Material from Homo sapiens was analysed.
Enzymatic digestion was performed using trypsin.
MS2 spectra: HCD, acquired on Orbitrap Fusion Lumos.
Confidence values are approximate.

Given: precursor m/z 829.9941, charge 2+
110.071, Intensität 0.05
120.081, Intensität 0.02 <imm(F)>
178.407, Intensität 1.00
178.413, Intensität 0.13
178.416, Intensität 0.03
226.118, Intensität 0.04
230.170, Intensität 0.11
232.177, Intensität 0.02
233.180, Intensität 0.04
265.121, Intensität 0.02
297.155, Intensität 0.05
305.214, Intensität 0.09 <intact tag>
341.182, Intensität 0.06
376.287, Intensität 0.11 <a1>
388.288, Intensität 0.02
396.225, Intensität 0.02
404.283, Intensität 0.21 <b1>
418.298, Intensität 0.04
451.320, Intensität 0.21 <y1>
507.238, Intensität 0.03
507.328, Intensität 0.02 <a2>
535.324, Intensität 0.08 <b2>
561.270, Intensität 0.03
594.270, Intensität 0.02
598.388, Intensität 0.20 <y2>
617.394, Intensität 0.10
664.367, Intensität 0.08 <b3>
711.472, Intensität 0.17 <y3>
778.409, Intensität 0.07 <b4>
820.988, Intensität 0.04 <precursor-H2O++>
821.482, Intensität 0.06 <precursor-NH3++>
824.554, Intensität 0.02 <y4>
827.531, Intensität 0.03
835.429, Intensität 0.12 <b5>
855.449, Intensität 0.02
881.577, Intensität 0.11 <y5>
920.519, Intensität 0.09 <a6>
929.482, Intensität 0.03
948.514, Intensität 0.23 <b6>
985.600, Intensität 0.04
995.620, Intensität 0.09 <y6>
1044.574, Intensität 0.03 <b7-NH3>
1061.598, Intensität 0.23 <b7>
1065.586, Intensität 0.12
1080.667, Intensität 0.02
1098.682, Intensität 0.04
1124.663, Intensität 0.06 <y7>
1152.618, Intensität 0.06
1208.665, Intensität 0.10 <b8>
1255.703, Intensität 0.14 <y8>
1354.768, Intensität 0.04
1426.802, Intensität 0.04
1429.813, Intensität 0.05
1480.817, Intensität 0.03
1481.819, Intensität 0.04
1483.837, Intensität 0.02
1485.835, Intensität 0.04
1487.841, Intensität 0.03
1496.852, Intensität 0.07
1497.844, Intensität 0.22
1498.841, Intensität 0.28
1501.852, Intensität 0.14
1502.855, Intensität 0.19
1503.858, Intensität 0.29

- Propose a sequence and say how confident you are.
  (tmtpro)-VMENGLLFK(tmtpro), probability 0.99

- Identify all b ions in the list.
  b1, b2, b3, b4, b5, b6, b7 and b8.

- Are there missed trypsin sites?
  Count: 0.

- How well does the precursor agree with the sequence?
  The computed m/z is 829.9934; the error is therefore +0.8 ppm.

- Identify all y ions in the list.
  y1, y2, y3, y4, y5, y6, y7 and y8.